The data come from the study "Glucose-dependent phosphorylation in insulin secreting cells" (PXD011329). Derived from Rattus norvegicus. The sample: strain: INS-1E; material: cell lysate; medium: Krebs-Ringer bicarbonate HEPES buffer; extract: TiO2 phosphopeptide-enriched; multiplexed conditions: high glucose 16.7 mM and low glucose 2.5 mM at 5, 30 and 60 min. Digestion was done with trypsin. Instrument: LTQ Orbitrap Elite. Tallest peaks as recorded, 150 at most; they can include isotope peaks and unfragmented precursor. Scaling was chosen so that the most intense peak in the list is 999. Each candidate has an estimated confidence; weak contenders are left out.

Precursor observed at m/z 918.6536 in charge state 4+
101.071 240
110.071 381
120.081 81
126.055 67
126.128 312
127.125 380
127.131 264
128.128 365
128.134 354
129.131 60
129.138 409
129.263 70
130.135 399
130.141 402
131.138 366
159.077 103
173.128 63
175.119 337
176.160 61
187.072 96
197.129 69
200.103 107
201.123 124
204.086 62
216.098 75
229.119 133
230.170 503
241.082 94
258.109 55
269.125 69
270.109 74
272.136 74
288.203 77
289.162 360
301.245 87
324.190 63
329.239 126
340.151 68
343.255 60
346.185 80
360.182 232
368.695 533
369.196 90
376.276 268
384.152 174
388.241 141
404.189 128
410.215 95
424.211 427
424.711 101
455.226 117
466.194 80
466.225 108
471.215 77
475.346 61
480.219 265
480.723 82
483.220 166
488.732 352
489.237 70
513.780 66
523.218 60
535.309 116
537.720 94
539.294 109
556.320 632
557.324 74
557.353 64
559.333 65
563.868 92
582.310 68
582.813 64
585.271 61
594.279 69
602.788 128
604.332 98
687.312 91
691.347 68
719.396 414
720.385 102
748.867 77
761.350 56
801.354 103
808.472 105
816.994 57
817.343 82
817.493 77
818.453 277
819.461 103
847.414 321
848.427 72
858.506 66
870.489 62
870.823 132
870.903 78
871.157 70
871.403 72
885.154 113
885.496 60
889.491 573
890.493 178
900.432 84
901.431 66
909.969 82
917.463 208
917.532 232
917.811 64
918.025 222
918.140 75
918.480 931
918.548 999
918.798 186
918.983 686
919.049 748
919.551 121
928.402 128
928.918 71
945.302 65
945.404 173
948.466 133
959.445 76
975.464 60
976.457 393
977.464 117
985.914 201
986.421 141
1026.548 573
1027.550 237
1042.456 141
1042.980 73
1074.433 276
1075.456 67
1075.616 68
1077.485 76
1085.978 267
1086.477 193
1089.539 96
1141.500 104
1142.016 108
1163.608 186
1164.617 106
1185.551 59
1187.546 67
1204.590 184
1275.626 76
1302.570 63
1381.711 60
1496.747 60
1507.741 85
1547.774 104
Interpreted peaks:
y1 +R 175.119
y2 +N 289.162
y5 +PAV 556.320
y6 +Y 719.396
y7 +V 818.453
y8 +A 889.491
y9 +H 1026.548
y9²⁺ 513.780
y10 +H 1163.608
y10²⁺ 582.310
y12²⁺ +SM 691.347
y13²⁺ +D 748.867
y15²⁺ +ED 870.903
y16²⁺ +D 928.402
y17²⁺ +D 985.914
y18²⁺ +L 1042.456
y19²⁺ +S 1085.978
b2 +[+229.1629]-GT 388.241
b3 +F 535.309
b5 +S[+79.9663]D 817.343
b6 +Q 945.404
b7 +E 1074.433
b9 +LD 1302.570
y2-NH3 272.136
y5-NH3 539.294
y19-NH3²⁺ 1077.485
y20-NH3²⁺ 1141.500
b4-H3PO4 604.332
b6-H3PO4 847.414
b7-H3PO4 976.457
b8-H3PO4 1089.539
b9-H3PO4 1204.590
b10-H3PO4 1275.626
internal DA-CO 159.077
internal SL-CO 173.128
internal DA 187.072
internal AQ 200.103
internal SL 201.123
internal QS 216.098
internal LD 229.119
internal QE 258.109
immonium Q 101.071
immonium H 110.071
immonium F 120.081
tag ion 230.170
reporter 126.128
reporter 127.125
reporter 127.131
reporter 128.128
reporter 128.134
reporter 129.131
reporter 129.138
reporter 130.135
reporter 130.141
reporter 131.138
y5 M+1 557.324
y10²⁺ M+1 582.813
y7 M+1 819.461
y15²⁺ M+1 871.403
y8 M+1 890.493
b7-H3PO4 M+1 977.464
y17²⁺ M+1 986.421
y9 M+1 1027.550
y19²⁺ M+1 1086.477
y10 M+1 1164.617
Best match: [+229.1629]-GTFS[+79.9663]DQELDAQSLDDEDDSMHHAVYPAVNR (99%)
PTMs: a TMT 6/10/11-plex tag on the N-terminus and phosphorylation on S4
Calculated monoisotopic mass: 3670.5722 Da
Mass error: +3.6 ppm
Share of listed intensity explained: 52%
Bond coverage: 21 of 29
Organism: Rattus norvegicus
Neutral mass: 3670.585 Da
Order taken from the database: G1-T2, S4-D5, L8-D9, A10-Q11, E16-D17, S19-M20, P26-V28